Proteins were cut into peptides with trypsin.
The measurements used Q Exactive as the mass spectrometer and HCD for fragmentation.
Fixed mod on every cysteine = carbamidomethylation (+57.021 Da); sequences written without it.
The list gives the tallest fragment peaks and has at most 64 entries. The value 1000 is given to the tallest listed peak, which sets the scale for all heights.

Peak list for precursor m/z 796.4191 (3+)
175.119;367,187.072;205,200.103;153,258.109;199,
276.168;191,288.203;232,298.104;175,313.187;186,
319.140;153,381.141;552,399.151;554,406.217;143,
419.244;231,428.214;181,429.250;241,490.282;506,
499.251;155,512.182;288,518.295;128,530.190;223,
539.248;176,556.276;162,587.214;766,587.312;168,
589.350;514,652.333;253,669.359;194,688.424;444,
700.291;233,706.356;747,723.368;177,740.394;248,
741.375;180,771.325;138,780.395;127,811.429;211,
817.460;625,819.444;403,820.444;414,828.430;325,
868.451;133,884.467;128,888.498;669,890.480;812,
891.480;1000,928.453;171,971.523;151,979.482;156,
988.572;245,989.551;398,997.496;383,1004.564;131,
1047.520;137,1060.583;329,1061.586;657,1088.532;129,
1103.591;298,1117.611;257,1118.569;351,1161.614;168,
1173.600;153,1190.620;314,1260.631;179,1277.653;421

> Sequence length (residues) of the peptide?
It contains 23 residues.

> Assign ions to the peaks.
175.119	y1
288.203	y2
419.244	y3
490.282	y4
589.350	y5
688.424	y6
817.460	y7
888.498	y8
989.551	y9
1103.591	y10
1190.620	y11
1277.653	y12
200.103	b2
313.187	b3
428.214	b4
556.276	b5
669.359	b6
740.394	b7
811.429	b8
868.451	b9
997.496	b10
1173.600	y11-NH3
1260.631	y12-NH3
780.395	y15-NH3++
539.248	b5-NH3
652.333	b6-NH3
723.368	b7-NH3
979.482	b10-H2O
187.072	int. GE
258.109	int. AGE

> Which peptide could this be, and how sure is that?
  QAIDQLAAGELSSNTAEVVAMLR (prob. 90%)